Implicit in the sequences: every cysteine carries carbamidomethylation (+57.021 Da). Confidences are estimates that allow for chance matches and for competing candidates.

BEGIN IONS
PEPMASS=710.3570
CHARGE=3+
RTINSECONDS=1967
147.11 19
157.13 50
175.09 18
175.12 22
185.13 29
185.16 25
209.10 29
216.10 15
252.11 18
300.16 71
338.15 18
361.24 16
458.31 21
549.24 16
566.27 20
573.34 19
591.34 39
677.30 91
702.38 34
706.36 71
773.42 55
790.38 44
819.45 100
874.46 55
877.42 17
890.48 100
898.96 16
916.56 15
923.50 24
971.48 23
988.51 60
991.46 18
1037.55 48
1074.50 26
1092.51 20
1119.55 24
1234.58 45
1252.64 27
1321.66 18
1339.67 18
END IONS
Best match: AHEGPGQLSGGTFALDTETLK
Confidence: 99%
Also possible: none
Modified residues: none
Bonds covered: 14 of 20
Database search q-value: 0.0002
Precursor neutral mass: 2128.049 Da
Peak assignments:
mz,ion
147.11,y1
157.13,int AL-CO
185.13,int AL
209.10,b2
216.10,int GGT
300.16,int ALD
338.15,b3
361.24,y3
549.24,b6
591.34,y5
677.30,b7
706.36,y6
790.38,b8
819.45,y7
877.42,b9
890.48,y8
991.46,b11
1037.55,y9
1074.50,b12-H2O
1092.51,b12
1252.64,y12
1321.66,y13-H2O
1339.67,y13

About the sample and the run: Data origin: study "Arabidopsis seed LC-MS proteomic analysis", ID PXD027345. The sample was obtained from Arabidopsis thaliana. Recorded for this sample: strain: Columbia-0; material: germinating seeds; genotype: wild type; extract: total protein, chloroform/methanol precipitation, tryptic digest. The enzyme used for digestion was trypsin. The fragmentation method was HCD, and the measurements were made on Q Exactive HF.